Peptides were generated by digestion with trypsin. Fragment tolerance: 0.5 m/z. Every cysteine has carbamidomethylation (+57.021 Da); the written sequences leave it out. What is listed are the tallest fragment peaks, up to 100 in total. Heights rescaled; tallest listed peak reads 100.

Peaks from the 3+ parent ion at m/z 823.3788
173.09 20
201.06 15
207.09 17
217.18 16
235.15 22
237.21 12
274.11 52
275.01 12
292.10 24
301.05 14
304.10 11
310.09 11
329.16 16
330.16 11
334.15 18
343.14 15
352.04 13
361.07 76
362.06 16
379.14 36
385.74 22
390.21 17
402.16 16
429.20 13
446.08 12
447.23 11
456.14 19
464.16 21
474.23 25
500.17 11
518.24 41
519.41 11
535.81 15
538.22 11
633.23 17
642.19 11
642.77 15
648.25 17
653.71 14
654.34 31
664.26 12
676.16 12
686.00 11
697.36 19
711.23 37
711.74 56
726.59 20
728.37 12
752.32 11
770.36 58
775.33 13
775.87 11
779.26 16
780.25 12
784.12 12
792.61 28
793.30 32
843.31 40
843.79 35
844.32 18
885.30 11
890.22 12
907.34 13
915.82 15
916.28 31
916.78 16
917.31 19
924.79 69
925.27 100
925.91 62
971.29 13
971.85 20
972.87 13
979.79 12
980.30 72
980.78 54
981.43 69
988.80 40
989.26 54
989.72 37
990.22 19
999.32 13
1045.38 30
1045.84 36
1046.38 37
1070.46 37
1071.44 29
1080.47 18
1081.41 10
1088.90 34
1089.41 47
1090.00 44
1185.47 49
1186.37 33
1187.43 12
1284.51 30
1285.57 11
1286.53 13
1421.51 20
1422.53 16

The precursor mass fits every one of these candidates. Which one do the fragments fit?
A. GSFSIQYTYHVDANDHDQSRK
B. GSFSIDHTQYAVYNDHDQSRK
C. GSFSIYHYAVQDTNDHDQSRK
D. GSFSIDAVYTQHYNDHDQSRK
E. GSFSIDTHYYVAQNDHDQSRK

A, peptide GSFSIQYTYHVDANDHDQSRK. The number of matched b and y ions is 24 for A, 15 for B, 15 for C, 15 for D and 14 for E.

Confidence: secure, 99%
Peaks accounted for: 274.11 b(3)-H2O | 292.10 b(3) | 361.07 b(4)-H2O | 362.06 b(4)-H2O iso1 | 379.14 b(4) | 385.74 y(6)++ | 390.21 y(3) | 474.23 b(5)-H2O | 500.17 y(8)++ or y(4)-H2O | 518.24 y(4) | 519.41 y(4) iso1 | 535.81 y(9)++ | 633.23 y(5) or b(11)-H2O++ | 642.19 b(11)++ | 711.74 y(12)++ | 752.32 y(6)-H2O | 770.36 y(6) | 793.30 y(13)++ | 843.31 y(14)++ | 885.30 y(7) | 925.27 y(15)++ | 989.26 y(16)++ | 999.32 y(8) | 1045.84 y(17)++ | 1070.46 y(9) | 1071.44 y(9) iso1 | 1089.41 y(18)++ | 1185.47 y(10) | 1186.37 y(10) iso1 | 1284.51 y(11) | 1285.57 y(11) iso1